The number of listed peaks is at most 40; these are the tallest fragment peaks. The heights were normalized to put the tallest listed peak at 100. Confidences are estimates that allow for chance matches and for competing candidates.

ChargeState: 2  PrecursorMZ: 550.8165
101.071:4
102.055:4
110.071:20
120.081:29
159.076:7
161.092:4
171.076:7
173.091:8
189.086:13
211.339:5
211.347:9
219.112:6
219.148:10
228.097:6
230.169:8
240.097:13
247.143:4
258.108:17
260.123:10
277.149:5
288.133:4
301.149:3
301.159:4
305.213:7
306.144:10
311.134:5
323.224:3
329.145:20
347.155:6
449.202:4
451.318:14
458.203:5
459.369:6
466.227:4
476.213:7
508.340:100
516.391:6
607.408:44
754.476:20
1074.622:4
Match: TSSAFVGK[+304.2071], 99%
Mods: a TMTpro tag on K8; Monoisotopic mass: 1099.6198 Da; Mass error: -1.2 ppm; Bonds covered: 5 of 7; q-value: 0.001; Source protein: 26S proteasome non-ATPase regulatory subunit 1 (PSMD1, Q99460); Protein's organism: Homo sapiens; Order not fixed by the main ion series: T1-S2, S3-A4
Annotation:
101.071:4 [n/a]
102.055:4 [n/a]
110.071:20 [n/a]
120.081:29 [F immonium]
159.076:7 [internal SA]
161.092:4 [a2]
171.076:7 [b2-H2O]
173.091:8 [n/a]
189.086:13 [b2]
211.339:5 [n/a]
211.347:9 [n/a]
219.112:6 [internal AF]
219.148:10 [internal FV-CO]
228.097:6 [n/a]
230.169:8 [n/a]
240.097:13 [n/a]
247.143:4 [internal FV]
258.108:17 [b3-H2O]
260.123:10 [n/a]
277.149:5 [n/a]
288.133:4 [internal SAF-H2O]
301.149:3 [n/a]
301.159:4 [n/a]
305.213:7 [tag ion]
306.144:10 [internal SAF]
311.134:5 [n/a]
323.224:3 [n/a]
329.145:20 [b4-H2O]
347.155:6 [b4]
449.202:4 [n/a]
451.318:14 [y1]
458.203:5 [n/a]
459.369:6 [n/a]
466.227:4 [n/a]
476.213:7 [b5-H2O]
508.340:100 [y2]
516.391:6 [n/a]
607.408:44 [y3]
754.476:20 [y4]
1074.622:4 [n/a]

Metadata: organism=Homo sapiens. Urea lysis, reduction/alkylation, Lys-C digestion, TMTpro 16-plex labelling, pooling, high-pH reversed-phase fractionation into 24 concatenated fractions; nanoLC C18 120-min gradient, Q Exactive HF-X, top-20 DDA. Conditions of this sample: run type: fraction series; extract: whole proteome (no phospho-enrichment); tmt channels: vehicle (DMSO) or ALK inhibitor (AL1), monoculture or coculture with fibroblasts, 4 replicates each; fraction: 11. Fragmentation was carried out by HCD.